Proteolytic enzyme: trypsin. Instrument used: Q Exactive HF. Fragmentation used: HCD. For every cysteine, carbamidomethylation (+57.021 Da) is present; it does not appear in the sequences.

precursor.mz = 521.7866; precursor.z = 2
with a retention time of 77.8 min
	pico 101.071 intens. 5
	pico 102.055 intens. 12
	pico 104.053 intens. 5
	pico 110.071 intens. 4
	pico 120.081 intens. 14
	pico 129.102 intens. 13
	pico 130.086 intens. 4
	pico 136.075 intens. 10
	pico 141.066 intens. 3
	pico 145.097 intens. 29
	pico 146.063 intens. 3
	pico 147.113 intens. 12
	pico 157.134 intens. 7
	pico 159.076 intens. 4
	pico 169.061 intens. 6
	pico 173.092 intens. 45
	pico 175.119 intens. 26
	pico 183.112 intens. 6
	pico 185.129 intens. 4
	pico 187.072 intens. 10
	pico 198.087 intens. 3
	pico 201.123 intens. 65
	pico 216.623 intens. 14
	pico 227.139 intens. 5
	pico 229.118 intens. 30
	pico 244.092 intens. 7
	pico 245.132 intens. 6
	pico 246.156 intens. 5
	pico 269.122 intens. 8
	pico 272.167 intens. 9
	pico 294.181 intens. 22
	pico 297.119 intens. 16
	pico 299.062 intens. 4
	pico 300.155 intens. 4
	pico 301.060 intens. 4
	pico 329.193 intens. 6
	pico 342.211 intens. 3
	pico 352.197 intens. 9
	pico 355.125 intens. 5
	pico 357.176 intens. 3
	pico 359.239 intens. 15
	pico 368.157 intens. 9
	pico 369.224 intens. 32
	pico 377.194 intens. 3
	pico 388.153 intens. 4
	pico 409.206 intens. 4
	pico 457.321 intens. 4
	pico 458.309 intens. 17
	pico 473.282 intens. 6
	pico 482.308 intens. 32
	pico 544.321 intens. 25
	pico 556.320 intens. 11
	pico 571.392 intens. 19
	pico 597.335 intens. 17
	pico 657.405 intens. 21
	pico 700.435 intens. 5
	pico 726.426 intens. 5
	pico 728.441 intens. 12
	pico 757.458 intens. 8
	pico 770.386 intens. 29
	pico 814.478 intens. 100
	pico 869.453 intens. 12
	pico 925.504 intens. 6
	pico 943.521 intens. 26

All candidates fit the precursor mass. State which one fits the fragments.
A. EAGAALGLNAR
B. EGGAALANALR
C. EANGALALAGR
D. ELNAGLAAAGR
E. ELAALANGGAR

The answer is EGGAALANALR, option B. b and y ions with a match: 3 for A, 8 for B, 2 for C, 2 for D and 2 for E.

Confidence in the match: 0.99
Peak labels:
| m/z | ion |
|---|---|
| 175.12 | y1 |
| 359.24 | y3 |
| 473.28 | y4 |
| 544.32 | y5 |
| 657.41 | y6 |
| 728.44 | y7 |
| 187.07 | b2 |
| 244.09 | b3 |
| 342.21 | y3-NH3 |
| 169.06 | b2-H2O |
| 297.12 | b4-H2O |
| 368.16 | b5-H2O |
| 102.06 | a1 |
| 159.08 | a2 |